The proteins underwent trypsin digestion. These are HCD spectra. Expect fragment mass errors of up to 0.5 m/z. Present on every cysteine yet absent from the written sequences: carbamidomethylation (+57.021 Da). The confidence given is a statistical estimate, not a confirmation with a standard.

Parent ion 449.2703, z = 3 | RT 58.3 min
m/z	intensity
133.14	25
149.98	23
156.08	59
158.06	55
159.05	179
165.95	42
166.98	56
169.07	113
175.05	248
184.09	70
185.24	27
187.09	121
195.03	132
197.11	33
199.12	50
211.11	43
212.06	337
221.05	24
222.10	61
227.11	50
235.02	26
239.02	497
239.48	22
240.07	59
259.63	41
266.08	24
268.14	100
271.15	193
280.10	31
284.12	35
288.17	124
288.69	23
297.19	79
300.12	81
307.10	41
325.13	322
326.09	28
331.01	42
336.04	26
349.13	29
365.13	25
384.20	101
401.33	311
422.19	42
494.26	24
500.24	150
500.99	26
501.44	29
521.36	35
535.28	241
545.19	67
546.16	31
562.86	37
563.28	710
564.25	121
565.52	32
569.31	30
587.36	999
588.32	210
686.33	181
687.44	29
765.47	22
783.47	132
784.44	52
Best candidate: THPNLPVSVILR, secure
Modified residues: none | Error: +1.0 ppm | Bonds covered: 9 of 11 | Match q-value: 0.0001 | Order taken from the database: T1-H2, N4-L5
Peak identities: 158.06 y1-NH3; 169.07 b3 2+; 175.05 y1; 211.11 a2; 221.05 b2-H2O; 239.02 b2; 271.15 y2-NH3; 288.17 y2; 336.04 b3; 384.20 y3-NH3; 401.33 y3; 500.24 y4; 535.28 a5; 563.28 b5; 564.25 b5 isotope; 569.31 y5-H2O; 587.36 y5; 588.32 y5 isotope; 686.33 y6; 687.44 y6 isotope; 783.47 y7; 784.44 y7 isotope